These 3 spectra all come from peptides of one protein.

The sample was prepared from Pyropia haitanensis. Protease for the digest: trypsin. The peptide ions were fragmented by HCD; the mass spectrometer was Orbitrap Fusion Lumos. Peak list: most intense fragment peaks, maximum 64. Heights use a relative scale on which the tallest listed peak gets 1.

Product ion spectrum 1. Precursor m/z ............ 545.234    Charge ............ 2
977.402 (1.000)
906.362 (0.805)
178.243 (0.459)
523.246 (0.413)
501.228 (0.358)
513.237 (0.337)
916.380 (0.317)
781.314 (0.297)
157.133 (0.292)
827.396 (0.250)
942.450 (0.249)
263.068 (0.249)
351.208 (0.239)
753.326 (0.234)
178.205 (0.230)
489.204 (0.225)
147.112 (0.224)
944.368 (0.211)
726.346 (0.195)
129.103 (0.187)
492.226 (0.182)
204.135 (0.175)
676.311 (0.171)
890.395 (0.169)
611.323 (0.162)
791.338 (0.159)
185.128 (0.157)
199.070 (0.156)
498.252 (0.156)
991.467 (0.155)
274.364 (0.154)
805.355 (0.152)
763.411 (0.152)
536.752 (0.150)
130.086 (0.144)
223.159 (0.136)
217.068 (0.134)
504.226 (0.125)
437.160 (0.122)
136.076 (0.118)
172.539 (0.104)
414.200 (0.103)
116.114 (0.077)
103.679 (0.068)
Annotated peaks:
147.112	y1+ +K
204.135	y2+ +G
351.208	y3+ +F
611.323	y5+ +IM(+15.99)
726.346	y6+ +D
827.396	y7+ +T
414.200	y7++
263.068	b2+ +M(+15.99)D
129.103	y1-H2O+
130.086	y1-NH3+
199.070	b2-CH4SO+
Candidate peptides: {"M(+15.99)DTDIM(+15.99)FGK": "99%"}

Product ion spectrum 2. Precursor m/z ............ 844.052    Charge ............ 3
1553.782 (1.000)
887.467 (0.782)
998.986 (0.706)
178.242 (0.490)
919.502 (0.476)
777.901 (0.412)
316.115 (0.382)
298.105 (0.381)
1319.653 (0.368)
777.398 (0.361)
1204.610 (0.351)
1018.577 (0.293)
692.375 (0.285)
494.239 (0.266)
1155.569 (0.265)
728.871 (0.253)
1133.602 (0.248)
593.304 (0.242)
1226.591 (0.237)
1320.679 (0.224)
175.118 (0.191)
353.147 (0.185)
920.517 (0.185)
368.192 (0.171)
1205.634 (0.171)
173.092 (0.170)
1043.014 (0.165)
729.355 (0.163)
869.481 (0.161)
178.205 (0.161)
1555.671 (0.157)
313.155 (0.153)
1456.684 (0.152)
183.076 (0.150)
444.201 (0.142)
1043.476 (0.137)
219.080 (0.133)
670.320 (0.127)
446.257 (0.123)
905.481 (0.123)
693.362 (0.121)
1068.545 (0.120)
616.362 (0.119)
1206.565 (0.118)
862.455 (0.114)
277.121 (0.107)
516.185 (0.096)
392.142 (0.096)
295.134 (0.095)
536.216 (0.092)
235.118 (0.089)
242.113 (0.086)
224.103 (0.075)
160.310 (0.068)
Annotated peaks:
175.118	y1+ +R
494.239	y4+ +GFD
593.304	y5+ +V
692.375	y6+ +V
919.502	y9+ +GAV
1018.577	y10+ +V
1133.602	y11+ +D
1204.610	y12+ +A
1319.653	y13+ +D
728.871	y14++ +H
1553.782	y15+ +P
777.398	y15++
998.986	y20++
316.115	b3+ +EAD
183.076	b2-H2O+
298.105	b3-H2O+
516.185	b5-H2O+
173.092	a2+
219.080	int. MS
224.103	int. SPG-H2O
235.118	int. PH
242.113	int. SPG
536.216	int. PHDAD
777.901	y15++ isotope
Candidate peptides: {"EADMSPGSAMPHDADVGAVVVGFDR": "99%"}

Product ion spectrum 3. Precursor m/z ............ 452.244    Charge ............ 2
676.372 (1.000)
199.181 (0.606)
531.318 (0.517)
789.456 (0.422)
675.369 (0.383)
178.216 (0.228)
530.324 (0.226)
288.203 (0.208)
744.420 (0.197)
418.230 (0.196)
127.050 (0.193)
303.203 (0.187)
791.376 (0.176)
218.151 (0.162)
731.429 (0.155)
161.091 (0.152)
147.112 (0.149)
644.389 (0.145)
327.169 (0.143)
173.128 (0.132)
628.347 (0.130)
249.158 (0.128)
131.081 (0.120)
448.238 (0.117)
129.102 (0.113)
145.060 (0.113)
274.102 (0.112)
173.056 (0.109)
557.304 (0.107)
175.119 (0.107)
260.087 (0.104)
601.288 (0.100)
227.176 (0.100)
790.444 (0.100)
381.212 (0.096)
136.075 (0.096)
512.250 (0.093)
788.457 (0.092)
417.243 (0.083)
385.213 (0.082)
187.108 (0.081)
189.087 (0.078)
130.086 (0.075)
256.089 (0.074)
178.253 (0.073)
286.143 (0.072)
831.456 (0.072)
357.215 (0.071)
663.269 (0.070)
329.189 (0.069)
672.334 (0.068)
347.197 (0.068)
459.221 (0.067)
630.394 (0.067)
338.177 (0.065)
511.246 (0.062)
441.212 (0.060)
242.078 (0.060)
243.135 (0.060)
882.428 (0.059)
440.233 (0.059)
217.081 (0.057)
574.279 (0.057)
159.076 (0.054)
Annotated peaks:
147.112	y1+ +K
303.203	y3+ +GV
418.230	y4+ +D
531.318	y5+ +I
644.389	y6+ +L
731.429	y7+ +S
173.056	b2+ +GD
260.087	b3+ +S
601.288	b6+ +LID
129.102	y1-H2O+
130.086	y1-NH3+
357.215	y7-H2O++
242.078	b3-H2O+
145.060	a2+
Candidate peptides: {"GDSLIDGVK": "99%"}

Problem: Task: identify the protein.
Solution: Uncharacterized protein (I4F81_012578, A0ACC3CJH4, Pyropia yezoensis).

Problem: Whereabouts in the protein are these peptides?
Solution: GDSLIDGVK (245-253), EADMSPGSAMPHDADVGAVVVGFDR (349-373), MDTDIMFGK (462-470).

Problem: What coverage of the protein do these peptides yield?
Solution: 43 of 510 residues; coverage 8%.